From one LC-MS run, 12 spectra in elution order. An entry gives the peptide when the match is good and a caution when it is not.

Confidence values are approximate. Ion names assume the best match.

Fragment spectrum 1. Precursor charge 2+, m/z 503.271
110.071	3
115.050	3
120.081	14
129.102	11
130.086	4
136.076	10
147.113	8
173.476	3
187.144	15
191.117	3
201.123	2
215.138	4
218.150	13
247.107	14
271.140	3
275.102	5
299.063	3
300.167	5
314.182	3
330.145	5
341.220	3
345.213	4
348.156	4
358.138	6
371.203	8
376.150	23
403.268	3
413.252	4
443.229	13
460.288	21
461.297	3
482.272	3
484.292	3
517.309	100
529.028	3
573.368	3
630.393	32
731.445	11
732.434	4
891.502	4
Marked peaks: 147.113 is y_1 +K | 218.150 is y_2 +A | 460.288 is y_3 +K[GG] | 517.309 is y_4 +G | 630.393 is y_5 +L | 731.445 is y_6 +T | 275.102 is b_2 +[Gln->pyro-Glu]-QY | 376.150 is b_3 +T | 129.102 is y_1-H2O | 130.086 is y_1-NH3 | 201.123 is y_2-NH3 | 358.138 is b_3-H2O | 247.107 is a_2 | 348.156 is a_3 | 187.144 is int. TL-CO | 215.138 is int. TL | 300.167 is int. GK[GG] | 314.182 is int. K[GG]A | 371.203 is int. GK[GG]A | 413.252 is int. LGK[GG] | 136.076 is imm. Y
Sequence: [Gln->pyro-Glu]-QYTLGK[GG]AK
How sure: 0.99
Mods: cyclisation to pyroglutamate on the N-terminus and a diglycine remnant of ubiquitin on K6
Backbone bonds with an ion: 6 of 7

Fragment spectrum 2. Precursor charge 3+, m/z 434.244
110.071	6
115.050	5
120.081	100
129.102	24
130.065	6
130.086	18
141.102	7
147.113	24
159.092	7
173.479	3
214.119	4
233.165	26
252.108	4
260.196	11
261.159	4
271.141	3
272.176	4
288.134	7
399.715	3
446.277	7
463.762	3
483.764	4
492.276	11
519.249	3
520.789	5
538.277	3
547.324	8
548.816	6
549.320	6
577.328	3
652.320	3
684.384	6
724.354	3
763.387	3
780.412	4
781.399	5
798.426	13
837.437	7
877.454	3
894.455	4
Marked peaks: 147.113 is y_1 +K | 260.196 is y_2 +I | 446.277 is y_3 +W | 547.324 is y_4 +T | 684.384 is y_5 +H | 798.426 is y_6 +N | 399.715 is y_6²⁺ | 520.789 is y_7²⁺ +K[GG] | 577.328 is y_8²⁺ +L | 261.159 is b_2 +FL | 129.102 is y_1-H2O | 130.086 is y_1-NH3 | 780.412 is y_6-H2O | 781.399 is y_6-NH3 | 837.437 is b_6-H2O | 233.165 is a_2 | 252.108 is int. NH | 288.134 is int. TW | 538.277 is int. HTWI | 110.071 is imm. H | 120.081 is imm. F | 159.092 is imm. W
Sequence: FLK[GG]NHTWIK
How sure: 0.99
Mods: a diglycine remnant of ubiquitin on K3
Backbone bonds with an ion: 8 of 8

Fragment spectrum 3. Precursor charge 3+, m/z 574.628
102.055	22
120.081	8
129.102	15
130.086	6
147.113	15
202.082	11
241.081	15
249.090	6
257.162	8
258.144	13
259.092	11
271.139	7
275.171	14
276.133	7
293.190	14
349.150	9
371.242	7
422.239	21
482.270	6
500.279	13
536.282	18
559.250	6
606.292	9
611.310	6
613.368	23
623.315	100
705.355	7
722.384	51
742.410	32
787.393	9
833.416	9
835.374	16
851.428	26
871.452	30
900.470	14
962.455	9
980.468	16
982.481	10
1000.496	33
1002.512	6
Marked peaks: 147.113 is y_1 +K | 275.171 is y_2 +Q | 422.239 is y_3 +F | 536.282 is y_4 +N | 623.315 is y_5 +S | 722.384 is y_6 +V | 851.428 is y_7 +E | 980.468 is y_8 +E | 371.242 is b_2 +KK[GG] | 500.279 is b_3 +E | 613.368 is b_4 +L | 742.410 is b_5 +E | 871.452 is b_6 +E | 1000.496 is b_7 +E | 129.102 is y_1-H2O | 130.086 is y_1-NH3 | 257.162 is y_2-H2O | 258.144 is y_2-NH3 | 606.292 is y_5-NH3 | 705.355 is y_6-NH3 | 833.416 is y_7-H2O | 962.455 is y_8-H2O | 482.270 is b_3-H2O | 982.481 is b_7-H2O | 202.082 is int. SN | 241.081 is int. EE-H2O | 259.092 is int. EE | 276.133 is int. FQ | 349.150 is int. SNF | 102.055 is imm. E | 120.081 is imm. F
Sequence: KK[GG]ELEEEVSNFQK
How sure: 0.75
Other candidates: K[GG]KELEEEVSNFQK (0.25)
Localization is not certain.

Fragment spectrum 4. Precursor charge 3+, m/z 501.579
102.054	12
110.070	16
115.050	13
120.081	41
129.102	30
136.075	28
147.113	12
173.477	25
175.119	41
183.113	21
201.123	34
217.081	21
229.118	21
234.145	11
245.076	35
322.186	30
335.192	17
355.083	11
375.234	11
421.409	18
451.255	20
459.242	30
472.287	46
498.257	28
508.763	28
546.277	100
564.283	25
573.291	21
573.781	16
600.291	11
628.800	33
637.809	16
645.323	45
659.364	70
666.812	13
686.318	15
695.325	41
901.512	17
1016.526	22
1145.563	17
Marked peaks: 175.119 is y_1 +R | 322.186 is y_2 +F | 459.242 is y_3 +H | 546.277 is y_4 +S | 659.364 is y_5 +L | 901.512 is y_6 +K[GG] | 451.255 is y_6²⁺ | 1016.526 is y_7 +D | 508.763 is y_7²⁺ | 1145.563 is y_8 +E | 573.291 is y_8²⁺ | 637.809 is y_9²⁺ +E | 695.325 is y_10²⁺ +D | 229.118 is b_2 +LD | 564.283 is y_8-H2O²⁺ | 628.800 is y_9-H2O²⁺ | 686.318 is y_10-H2O²⁺ | 201.123 is a_2 | 217.081 is int. DE-CO | 245.076 is int. DE | 102.054 is imm. E | 110.070 is imm. H | 120.081 is imm. F
Sequence: LDEEDK[GG]LSHFR
How sure: 0.99
Mods: a diglycine remnant of ubiquitin on K6
Backbone bonds with an ion: 10 of 10

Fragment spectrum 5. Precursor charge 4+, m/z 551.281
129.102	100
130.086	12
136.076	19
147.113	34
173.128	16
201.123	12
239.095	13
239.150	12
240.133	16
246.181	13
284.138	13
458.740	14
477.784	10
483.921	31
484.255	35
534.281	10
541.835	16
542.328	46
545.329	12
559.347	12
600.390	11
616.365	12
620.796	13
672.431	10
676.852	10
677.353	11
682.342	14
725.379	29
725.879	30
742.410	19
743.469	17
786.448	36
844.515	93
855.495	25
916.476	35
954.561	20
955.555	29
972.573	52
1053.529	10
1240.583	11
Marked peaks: 147.113 is y_1 +K | 682.342 is y_5 | 1240.583 is y_10 | 620.796 is y_10²⁺ | 129.102 is y_1-H2O | 130.086 is y_1-NH3 | 725.379 is y_12-H2O²⁺ | 136.076 is imm. Y | 725.879 is y_12-H2O²⁺+i
Sequence: K[GG]YLESVKPFANEDEYKK
How sure: 0.55
Looks chimeric with: KQTALAELVK, charge 2, m/z 550.84; its peaks: 246.181 is y_2 | 542.328 is b_5 | 559.347 is y_5 | 672.431 is y_6 | 742.410 is b_7 | 743.469 is y_7 | 844.515 is y_8 | 855.495 is b_8 | 954.561 is b_9 | 972.573 is y_9

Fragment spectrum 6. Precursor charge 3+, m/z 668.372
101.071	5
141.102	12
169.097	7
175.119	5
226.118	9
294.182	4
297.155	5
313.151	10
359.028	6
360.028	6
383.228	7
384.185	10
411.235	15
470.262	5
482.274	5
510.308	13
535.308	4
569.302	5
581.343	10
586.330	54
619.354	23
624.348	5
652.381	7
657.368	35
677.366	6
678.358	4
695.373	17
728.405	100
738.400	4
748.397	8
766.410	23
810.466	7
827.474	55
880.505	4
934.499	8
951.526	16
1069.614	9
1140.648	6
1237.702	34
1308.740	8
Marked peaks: 175.119 is y_1 +R | 586.330 is y_5 | 657.368 is y_6 +A | 728.405 is y_7 +A | 827.474 is y_8 +V | 1069.614 is y_9 +K[GG] | 535.308 is y_9²⁺ | 1140.648 is y_10 +A | 1237.702 is y_11 +P | 619.354 is y_11²⁺ | 1308.740 is y_12 +A | 810.466 is y_15²⁺ +PTL | 169.097 is b_2 +AP | 297.155 is b_3 +Q | 384.185 is b_4 +S | 695.373 is b_7 +PTL | 766.410 is b_8 +A | 934.499 is b_10 +PA | 569.302 is y_5-NH3 | 677.366 is b_7-H2O | 748.397 is b_8-H2O | 141.102 is a_2 | 226.118 is int. PQ | 313.151 is int. PQS | 383.228 is int. PTLA | 411.235 is int. PAK[GG] | 482.274 is int. APAK[GG] | 581.343 is int. PAK[GG]VA | 652.381 is int. PAK[GG]VAA | 101.071 is imm. Q
Sequence: APQSPTLAPAK[GG]VAAPNLSR
How sure: 0.99
Mods: a diglycine remnant of ubiquitin on K11
Backbone bonds with an ion: 12 of 18

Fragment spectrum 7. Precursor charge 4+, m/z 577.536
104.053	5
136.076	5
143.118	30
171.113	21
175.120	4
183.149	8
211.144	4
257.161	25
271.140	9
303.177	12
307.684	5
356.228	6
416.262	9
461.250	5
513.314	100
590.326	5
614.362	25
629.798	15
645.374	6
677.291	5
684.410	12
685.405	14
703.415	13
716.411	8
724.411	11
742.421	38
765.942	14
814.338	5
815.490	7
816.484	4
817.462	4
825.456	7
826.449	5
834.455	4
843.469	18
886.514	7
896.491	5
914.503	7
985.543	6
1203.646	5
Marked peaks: 677.291 is y_6 | 814.338 is y_7 +H | 629.798 is y_11²⁺ | 356.228 is b_2 +LK[GG] | 590.326 is b_4 +AY | 703.415 is b_5 +L | 834.455 is b_6 +M | 461.250 is b_7²⁺ +S | 685.405 is b_5-H2O | 104.053 is imm. M | 136.076 is imm. Y
Sequence: LK[GG]AYLMSQPLAYHTPDC[Carbamidomethyl]GK
How sure: 0.90
Mods: a diglycine remnant of ubiquitin on K2 and carbamidomethylation on C17
Backbone bonds with an ion: 8 of 18

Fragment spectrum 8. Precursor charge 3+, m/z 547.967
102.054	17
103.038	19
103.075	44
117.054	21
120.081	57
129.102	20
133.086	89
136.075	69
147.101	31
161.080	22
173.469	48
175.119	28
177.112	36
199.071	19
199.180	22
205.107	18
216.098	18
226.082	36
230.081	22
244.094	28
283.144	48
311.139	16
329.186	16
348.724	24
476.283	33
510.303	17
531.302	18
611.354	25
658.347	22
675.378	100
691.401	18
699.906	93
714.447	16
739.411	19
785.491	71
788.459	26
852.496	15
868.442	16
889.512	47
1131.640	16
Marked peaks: 175.119 is y_1 +R | 476.283 is y_4 +TLS | 675.378 is y_6 +QA | 788.459 is y_7 +I | 889.512 is y_8 +T | 1131.640 is y_9 +K[GG] | 699.906 is y_12²⁺ +PGL | 244.094 is b_2 +EN | 658.347 is y_6-NH3 | 329.186 is y_6-H2O²⁺ | 226.082 is b_2-H2O | 102.054 is a_1 | 216.098 is a_2 | 510.303 is int. PGLK[GG] | 611.354 is int. PGLK[GG]T
Sequence: ENPGLK[GG]TIQATLSR
How sure: 0.99
Mods: a diglycine remnant of ubiquitin on K6
Backbone bonds with an ion: 7 of 13

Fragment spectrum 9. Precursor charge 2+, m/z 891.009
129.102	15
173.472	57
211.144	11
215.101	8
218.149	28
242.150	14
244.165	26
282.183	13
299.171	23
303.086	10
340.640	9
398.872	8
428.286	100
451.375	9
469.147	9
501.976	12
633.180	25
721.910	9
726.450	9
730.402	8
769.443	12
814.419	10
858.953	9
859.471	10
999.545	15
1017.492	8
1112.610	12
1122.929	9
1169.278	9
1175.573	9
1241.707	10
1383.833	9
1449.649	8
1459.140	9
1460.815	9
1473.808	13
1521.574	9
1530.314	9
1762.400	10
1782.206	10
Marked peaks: 218.149 is y_2 +AK | 428.286 is y_4 +PL | 726.450 is y_7 +NAI | 1241.707 is y_10 +K[GG]C[Carbamidomethyl]I | 242.150 is b_2 +LQ | 299.171 is b_3 +G | 129.102 is y_1-H2O | 282.183 is int. AIP
Sequence: LQGIQK[GG]C[Carbamidomethyl]INAIPLAK
How sure: 0.90
Mods: a diglycine remnant of ubiquitin on K6 and carbamidomethylation on C7
Backbone bonds with an ion: 6 of 14

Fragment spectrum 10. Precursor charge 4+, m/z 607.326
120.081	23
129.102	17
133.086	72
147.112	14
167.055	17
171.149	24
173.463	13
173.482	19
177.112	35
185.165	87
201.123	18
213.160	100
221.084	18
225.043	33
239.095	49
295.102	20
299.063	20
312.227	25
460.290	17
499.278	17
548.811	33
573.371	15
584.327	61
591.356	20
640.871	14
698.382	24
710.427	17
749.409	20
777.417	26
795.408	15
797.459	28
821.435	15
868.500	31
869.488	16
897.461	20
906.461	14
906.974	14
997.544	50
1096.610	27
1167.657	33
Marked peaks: 147.112 is y_1 +K | 460.290 is y_3 +AK[GG] | 573.371 is y_4 +L | 710.427 is y_5 +H | 797.459 is y_6 +S | 868.500 is y_7 +A | 997.544 is y_8 +E | 499.278 is y_8²⁺ | 1096.610 is y_9 +V | 548.811 is y_9²⁺ | 1167.657 is y_10 +A | 584.327 is y_10²⁺ | 640.871 is y_11²⁺ +I | 698.382 is y_12²⁺ +D | 777.417 is y_14²⁺ +GT | 906.461 is y_17²⁺ +GNS | 213.160 is b_2 +VL | 312.227 is b_3 +V | 129.102 is y_1-H2O | 897.461 is y_17-H2O²⁺ | 185.165 is a_2
Sequence: VLVVGM[Oxidation]GNSGTDIAVEASHLAK[GG]K
How sure: 0.90
Mods: oxidation on M6 and a diglycine remnant of ubiquitin on K22
Backbone bonds with an ion: 15 of 22

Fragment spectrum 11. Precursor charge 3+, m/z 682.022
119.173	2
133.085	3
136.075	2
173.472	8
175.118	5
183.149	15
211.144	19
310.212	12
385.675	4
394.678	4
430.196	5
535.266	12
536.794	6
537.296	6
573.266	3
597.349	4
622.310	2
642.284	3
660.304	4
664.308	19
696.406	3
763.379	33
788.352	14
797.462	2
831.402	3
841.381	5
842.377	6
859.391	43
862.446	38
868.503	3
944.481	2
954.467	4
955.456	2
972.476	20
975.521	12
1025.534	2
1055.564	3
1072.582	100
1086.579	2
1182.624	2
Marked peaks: 175.118 is y_1 +R | 535.266 is y_4 +SC[Carbamidomethyl]I | 664.308 is y_5 +E | 763.379 is y_6 +V | 862.446 is y_7 +V | 975.521 is y_8 +L | 1072.582 is y_9 +P | 536.794 is y_9²⁺ | 573.266 is b_4 | 660.304 is b_5 +S | 788.352 is b_6 +Q | 394.678 is b_6²⁺ | 859.391 is b_7 +A | 430.196 is b_7²⁺ | 972.476 is b_8 +I | 1182.624 is b_10 +PL | 1055.564 is y_9-NH3 | 642.284 is b_5-H2O | 385.675 is b_6-H2O²⁺ | 841.381 is b_7-H2O | 842.377 is b_7-NH3 | 954.467 is b_8-H2O | 955.456 is b_8-NH3 | 831.402 is a_7 | 944.481 is a_8 | 183.149 is int. IP-CO | 211.144 is int. IP | 310.212 is int. PLV | 537.296 is y_9²⁺+i
Sequence: K[GG]QDSSQAIPLVVESC[Carbamidomethyl]IR
How sure: 0.99
Mods: a diglycine remnant of ubiquitin on K1 and carbamidomethylation on C15
Backbone bonds with an ion: 11 of 16

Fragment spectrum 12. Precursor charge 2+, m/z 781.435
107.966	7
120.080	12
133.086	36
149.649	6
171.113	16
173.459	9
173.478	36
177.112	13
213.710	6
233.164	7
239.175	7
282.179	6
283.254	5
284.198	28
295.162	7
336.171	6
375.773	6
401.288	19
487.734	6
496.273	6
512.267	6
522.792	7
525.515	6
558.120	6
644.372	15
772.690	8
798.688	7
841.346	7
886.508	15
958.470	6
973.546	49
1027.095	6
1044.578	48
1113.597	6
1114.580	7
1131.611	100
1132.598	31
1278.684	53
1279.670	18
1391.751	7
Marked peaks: 401.288 is y_3 +LLR | 644.372 is y_5 +QD | 886.508 is y_6 +K[GG] | 973.546 is y_7 +S | 1044.578 is y_8 +A | 522.792 is y_8²⁺ | 1131.611 is y_9 +S | 1278.684 is y_10 +F | 1391.751 is y_11 +L | 171.113 is b_2 +GL | 284.198 is b_3 +L | 1113.597 is y_9-H2O | 1114.580 is y_9-NH3 | 120.080 is imm. F
Sequence: GLLFSASK[GG]QDLLR
How sure: 0.99
Mods: a diglycine remnant of ubiquitin on K8
Backbone bonds with an ion: 8 of 12

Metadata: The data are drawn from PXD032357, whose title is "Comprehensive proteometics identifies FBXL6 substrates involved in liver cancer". Species sampled: Mus musculus. The sample: material: liver tissue; health: hepatocellular carcinoma. Proteolysis: trypsin. Fragmentation by HCD; spectra measured on Orbitrap Fusion.